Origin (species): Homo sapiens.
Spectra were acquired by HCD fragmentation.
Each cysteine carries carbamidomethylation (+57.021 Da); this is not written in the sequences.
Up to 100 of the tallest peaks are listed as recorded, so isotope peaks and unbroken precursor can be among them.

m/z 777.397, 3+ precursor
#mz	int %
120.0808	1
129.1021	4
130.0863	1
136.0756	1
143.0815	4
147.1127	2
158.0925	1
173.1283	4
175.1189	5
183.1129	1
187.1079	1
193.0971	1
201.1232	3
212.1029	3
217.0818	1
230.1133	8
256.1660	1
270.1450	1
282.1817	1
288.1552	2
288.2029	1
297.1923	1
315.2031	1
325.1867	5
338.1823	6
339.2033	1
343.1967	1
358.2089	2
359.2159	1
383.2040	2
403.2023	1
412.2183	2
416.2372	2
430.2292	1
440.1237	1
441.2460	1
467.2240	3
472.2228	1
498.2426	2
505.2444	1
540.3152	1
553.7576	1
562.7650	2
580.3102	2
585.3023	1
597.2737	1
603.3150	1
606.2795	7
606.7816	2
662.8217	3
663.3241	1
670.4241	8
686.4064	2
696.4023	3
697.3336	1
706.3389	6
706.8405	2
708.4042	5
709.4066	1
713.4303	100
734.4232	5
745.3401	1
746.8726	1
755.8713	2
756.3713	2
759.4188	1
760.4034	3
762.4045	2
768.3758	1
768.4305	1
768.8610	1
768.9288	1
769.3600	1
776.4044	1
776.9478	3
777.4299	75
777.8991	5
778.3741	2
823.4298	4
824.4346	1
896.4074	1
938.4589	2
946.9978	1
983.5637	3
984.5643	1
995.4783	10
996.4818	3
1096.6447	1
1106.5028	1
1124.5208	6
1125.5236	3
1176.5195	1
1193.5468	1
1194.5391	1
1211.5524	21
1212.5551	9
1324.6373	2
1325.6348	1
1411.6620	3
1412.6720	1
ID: SVYGEKRVSISEGDDKIEYR, confident, 99%
Formula: C100H160N28O36; Calculated monoisotopic mass: 2329.1550 Da; Protein: rRNA 2'-O-methyltransferase fibrillarin (FBL, P22087); Protein's organism: Homo sapiens; Observed mass: 2329.169 Da; Stretches of unproven order: S1-V2, Y3-R7
Peak labels: 1211.5524 (y10); 995.4783 (y8); 1212.5551 (y10 13C); 606.2795 (y10(2+)); 706.3389 (y12(2+)); 338.1823 (y2); 1124.5208 (y9); 175.1189 (y1); 708.4042 (y5); 823.4298 (y6); 1411.6620 (y12); 662.8217 (y11(2+)); 1125.5236 (y9 13C); 467.2240 (y3); 996.4818 (y8 13C); 1324.6373 (y11); 606.7816 (y10(2+) 13C); 706.8405 (y12(2+) 13C); 755.8713 (y13(2+)); 580.3102 (y4); 412.2183 (y6(2+)); 498.2426 (y8(2+)); 288.1552 (int SIS); 756.3713 (y13(2+) 13C); 562.7650 (y9(2+)); 938.4589 (y7); 697.3336 (y12-H2O(2+)); 1193.5468 (y10-H2O); 1106.5028 (y9-H2O); 187.1079 (b2); 663.3241 (y11(2+) 13C); 136.0756 (imm. Y); 553.7576 (y9-H2O(2+)); 709.4066 (y5 13C); 1412.6720 (y12 13C); 746.8726 (y13-H2O(2+)); 1325.6348 (y11 13C); 597.2737 (y10-H2O(2+)); 824.4346 (y6 13C); 270.1450 (int SIS-H2O); 158.0925 (y1-NH3)